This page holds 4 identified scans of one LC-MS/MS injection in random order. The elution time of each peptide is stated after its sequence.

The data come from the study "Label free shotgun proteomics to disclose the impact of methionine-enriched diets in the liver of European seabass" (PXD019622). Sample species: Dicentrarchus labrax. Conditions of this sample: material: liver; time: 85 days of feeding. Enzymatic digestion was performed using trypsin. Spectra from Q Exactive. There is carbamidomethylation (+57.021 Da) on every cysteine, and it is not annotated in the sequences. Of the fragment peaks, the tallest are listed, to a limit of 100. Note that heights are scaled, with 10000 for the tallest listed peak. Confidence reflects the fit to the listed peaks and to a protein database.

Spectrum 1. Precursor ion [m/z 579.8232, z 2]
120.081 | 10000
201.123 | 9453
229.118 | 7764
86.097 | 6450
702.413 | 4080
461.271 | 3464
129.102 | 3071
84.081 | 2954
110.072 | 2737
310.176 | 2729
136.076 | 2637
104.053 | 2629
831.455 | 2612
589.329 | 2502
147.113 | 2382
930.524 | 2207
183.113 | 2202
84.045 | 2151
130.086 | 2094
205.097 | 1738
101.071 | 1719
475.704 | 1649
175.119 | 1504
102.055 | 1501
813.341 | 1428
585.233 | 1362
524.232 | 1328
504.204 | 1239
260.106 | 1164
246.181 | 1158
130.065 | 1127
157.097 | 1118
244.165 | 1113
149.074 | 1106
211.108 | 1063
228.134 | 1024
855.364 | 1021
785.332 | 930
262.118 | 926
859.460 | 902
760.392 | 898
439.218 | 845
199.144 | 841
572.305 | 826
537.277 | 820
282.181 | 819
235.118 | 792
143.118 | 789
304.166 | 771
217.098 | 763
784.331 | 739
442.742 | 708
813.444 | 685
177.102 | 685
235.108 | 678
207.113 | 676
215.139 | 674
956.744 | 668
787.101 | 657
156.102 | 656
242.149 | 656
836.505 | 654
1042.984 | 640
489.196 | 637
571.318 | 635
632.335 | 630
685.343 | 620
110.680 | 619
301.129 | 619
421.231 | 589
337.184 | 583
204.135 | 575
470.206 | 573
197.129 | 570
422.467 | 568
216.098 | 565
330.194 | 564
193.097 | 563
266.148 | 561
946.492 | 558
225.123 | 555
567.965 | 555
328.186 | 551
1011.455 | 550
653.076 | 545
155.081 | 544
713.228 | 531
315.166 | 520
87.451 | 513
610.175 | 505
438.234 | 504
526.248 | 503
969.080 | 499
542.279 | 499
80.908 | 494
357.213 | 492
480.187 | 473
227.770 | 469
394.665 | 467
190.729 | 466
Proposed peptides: {"EVVELQSQVK": 0.99}
Ions assigned: 201.123 is a2 | 229.118 is b2 | 86.097 is L/I immonium | 702.413 is y6 | 461.271 is y4 | 129.102 is y1-H2O | 84.081 is K-NH3 immonium | 310.176 is b3-H2O | 831.455 is y7 | 589.329 is y5 | 147.113 is y1 | 930.524 is y8 | 84.045 is E-H2O immonium | 130.086 is y1-NH3 | 101.071 is Q immonium | 102.055 is a1 | 246.181 is y2 | 211.108 is b2-H2O | 439.218 is b4-H2O | 572.305 is y5-NH3 | 813.444 is y7-H2O | 328.186 is b3 | 315.166 is internal SQV | 357.213 is y3-NH3
RT (min): 41.5

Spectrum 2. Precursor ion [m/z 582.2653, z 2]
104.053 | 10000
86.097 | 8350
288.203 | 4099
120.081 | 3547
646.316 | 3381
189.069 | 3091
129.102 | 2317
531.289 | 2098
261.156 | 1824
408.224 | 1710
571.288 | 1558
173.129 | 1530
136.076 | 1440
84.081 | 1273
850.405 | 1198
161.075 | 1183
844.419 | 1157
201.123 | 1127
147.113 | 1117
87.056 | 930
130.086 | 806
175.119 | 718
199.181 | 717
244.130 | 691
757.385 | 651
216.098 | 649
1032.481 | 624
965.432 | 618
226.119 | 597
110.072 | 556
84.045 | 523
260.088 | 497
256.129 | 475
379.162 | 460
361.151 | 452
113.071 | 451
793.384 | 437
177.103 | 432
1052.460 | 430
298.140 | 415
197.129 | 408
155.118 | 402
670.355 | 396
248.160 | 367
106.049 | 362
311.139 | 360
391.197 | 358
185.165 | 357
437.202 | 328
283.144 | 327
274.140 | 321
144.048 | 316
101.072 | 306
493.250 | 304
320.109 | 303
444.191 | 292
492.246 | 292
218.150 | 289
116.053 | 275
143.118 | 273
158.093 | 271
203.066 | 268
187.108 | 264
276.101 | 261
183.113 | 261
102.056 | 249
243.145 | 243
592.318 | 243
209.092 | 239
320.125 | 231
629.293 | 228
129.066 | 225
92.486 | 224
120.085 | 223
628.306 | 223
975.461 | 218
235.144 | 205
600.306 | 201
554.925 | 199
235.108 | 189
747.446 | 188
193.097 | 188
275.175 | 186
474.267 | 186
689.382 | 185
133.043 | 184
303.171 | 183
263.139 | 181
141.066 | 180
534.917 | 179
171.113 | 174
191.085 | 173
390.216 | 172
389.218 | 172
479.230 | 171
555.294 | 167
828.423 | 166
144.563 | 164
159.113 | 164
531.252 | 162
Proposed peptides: {"MGMSSVYFNK": 0.99}
Ions assigned: 104.053 is M immonium | 120.081 is F immonium | 189.069 is b2 | 129.102 is y1-H2O | 261.156 is y2 | 408.224 is y3 | 571.288 is y4 | 136.076 is Y immonium | 84.081 is K-NH3 immonium | 161.075 is a2 | 844.419 is y7 | 147.113 is y1 | 87.056 is N immonium | 130.086 is y1-NH3 | 244.130 is y2-NH3 | 757.385 is y6 | 1032.481 is y9 | 256.129 is internal SSV-H2O | 670.355 is y5 | 391.197 is y3-NH3 | 437.202 is internal SSVY | 274.140 is internal SSV | 320.109 is b3 | 276.101 is internal GMS | 243.145 is y2-H2O | 975.461 is y8 | 390.216 is y3-H2O | 479.230 is y8-H2O^2
RT (min): 65.4

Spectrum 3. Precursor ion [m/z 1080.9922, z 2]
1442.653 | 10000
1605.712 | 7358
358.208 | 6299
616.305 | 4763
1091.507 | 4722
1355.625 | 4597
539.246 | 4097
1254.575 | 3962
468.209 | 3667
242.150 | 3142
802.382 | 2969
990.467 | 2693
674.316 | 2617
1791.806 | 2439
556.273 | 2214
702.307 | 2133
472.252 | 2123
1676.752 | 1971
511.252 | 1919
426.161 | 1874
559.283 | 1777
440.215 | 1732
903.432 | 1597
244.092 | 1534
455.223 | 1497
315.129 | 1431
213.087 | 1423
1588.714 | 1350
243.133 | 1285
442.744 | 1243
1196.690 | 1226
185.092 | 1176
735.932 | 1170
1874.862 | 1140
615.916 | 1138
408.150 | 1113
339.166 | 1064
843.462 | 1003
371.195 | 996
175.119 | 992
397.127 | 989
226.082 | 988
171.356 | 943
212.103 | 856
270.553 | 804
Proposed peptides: {"AGLENAYSTYTSTWGSNPNK": 0.99}
Ions assigned: 1442.653 is y13 | 1605.712 is y14 | 358.208 is y3 | 616.305 is y6 | 1091.507 is y10 | 1355.625 is y12 | 539.246 is b6-NH3 | 1254.575 is y11 | 468.209 is b5-NH3 | 242.150 is b3 | 802.382 is y7 | 990.467 is y9 | 556.273 is b6 | 702.307 is b7-NH3 | 472.252 is y4 | 1676.752 is y15 | 559.283 is y5 | 903.432 is y8 | 244.092 is internal EN | 455.223 is y4-NH3 | 315.129 is internal ENA | 243.133 is internal LE | 371.195 is b4 | 226.082 is internal EN-H2O | 212.103 is internal NP
RT (min): 91.1

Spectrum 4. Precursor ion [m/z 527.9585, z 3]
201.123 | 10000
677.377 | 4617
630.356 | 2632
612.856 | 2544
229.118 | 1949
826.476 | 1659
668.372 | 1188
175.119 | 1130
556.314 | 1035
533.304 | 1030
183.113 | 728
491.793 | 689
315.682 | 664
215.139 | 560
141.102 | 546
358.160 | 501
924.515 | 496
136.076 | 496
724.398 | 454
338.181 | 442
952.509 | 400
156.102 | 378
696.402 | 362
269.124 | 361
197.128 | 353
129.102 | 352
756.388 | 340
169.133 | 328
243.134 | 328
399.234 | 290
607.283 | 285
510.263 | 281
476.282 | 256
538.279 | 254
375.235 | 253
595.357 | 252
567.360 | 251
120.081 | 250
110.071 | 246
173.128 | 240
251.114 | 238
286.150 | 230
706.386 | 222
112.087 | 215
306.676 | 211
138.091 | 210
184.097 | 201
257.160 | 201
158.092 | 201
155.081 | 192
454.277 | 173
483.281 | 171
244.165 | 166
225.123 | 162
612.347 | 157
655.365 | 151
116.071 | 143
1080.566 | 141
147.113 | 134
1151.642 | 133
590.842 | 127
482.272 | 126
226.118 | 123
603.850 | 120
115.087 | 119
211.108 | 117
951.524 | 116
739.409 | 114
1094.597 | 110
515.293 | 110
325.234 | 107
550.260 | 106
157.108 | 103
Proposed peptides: {"DLEIERPVPGTTVR": 0.99}
Ions assigned: 201.123 is a2 | 677.377 is y12^2 | 630.356 is y6 | 612.856 is y11^2 | 229.118 is b2 | 826.476 is y8 | 668.372 is y12-H2O^2 | 175.119 is y1 | 556.314 is y10^2 | 533.304 is y5 | 491.793 is y9^2 | 315.682 is y6^2 | 215.139 is internal LE-CO | 358.160 is b3 | 924.515 is a8 | 952.509 is b8 | 197.128 is internal PV | 756.388 is b6 | 169.133 is internal PV-CO | 243.134 is internal LE | 399.234 is internal IER | 476.282 is y4 | 375.235 is y3 | 286.150 is internal ER | 112.087 is R-NH3 immonium | 306.676 is y6-H2O^2 | 257.160 is y2-NH3 | 158.092 is y1-NH3 | 155.081 is internal PG | 483.281 is y9-NH3^2 | 225.123 is internal LE-H2O | 612.347 is y6-H2O | 482.272 is internal ERPV | 603.850 is y11-H2O^2 | 211.108 is b2-H2O | 1094.597 is y10-NH3 | 515.293 is y5-H2O | 157.108 is y1-H2O
RT (min): 59.5